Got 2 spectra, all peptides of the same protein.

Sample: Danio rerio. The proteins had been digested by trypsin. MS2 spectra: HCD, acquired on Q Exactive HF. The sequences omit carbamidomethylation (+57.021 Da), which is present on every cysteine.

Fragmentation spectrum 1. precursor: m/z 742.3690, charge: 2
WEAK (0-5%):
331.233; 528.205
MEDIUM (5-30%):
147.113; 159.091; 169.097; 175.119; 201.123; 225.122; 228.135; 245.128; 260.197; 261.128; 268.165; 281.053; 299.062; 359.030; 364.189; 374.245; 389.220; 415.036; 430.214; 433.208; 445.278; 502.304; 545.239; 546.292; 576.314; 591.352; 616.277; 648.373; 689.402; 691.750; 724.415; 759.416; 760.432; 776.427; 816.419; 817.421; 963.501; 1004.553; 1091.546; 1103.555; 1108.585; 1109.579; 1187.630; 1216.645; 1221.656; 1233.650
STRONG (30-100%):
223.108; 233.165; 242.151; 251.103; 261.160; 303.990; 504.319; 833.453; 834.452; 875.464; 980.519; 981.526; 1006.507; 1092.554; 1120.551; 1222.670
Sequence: SYLNMDAIMNAIK 99%
Fragment annotation:
ion	m/z
y1	147.113
y2	260.197
y3	331.233
y4	445.278
y5	576.314
y6	689.402
y7	760.432
y8	875.464
y9	1006.507
y10	1120.551
b2	251.103
b3	364.189
a2	223.108
int. AIMN	430.214

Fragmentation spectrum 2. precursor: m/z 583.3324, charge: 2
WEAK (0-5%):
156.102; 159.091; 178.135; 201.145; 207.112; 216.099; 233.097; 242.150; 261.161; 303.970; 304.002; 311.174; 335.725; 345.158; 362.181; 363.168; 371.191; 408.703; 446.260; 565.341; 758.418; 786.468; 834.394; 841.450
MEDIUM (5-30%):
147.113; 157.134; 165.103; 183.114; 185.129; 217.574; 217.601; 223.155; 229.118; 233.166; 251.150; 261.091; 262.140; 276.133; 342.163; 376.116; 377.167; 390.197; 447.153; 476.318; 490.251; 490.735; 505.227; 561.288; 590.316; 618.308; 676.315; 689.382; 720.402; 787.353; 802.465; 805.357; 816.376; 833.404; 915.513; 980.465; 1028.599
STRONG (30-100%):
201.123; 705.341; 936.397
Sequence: HIEIQVLADK 99%
Fragment annotation:
ion	m/z
y1	147.113
y2	262.140
y4	446.260
y7	786.468
y8	915.513
y9	1028.599
b2	251.150
b5++	311.174
b6	720.402
b3-H2O	362.181
a2	223.155
Probably co-isolated: DIMEDAIDDK, charge 2, m/z 582.76; its peaks: b2 229.118, y3 377.167, y4 490.251, y5 561.288, y6 676.315, y7 805.357, y8 936.397

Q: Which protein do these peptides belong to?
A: Propionyl-CoA carboxylase alpha chain, mitochondrial (pcca, Q6DGE2).

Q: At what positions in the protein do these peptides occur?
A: SYLNMDAIMNAIK (101-113), HIEIQVLADK (250-259).

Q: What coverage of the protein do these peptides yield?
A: Coverage by residue: 23 of 709 (3%).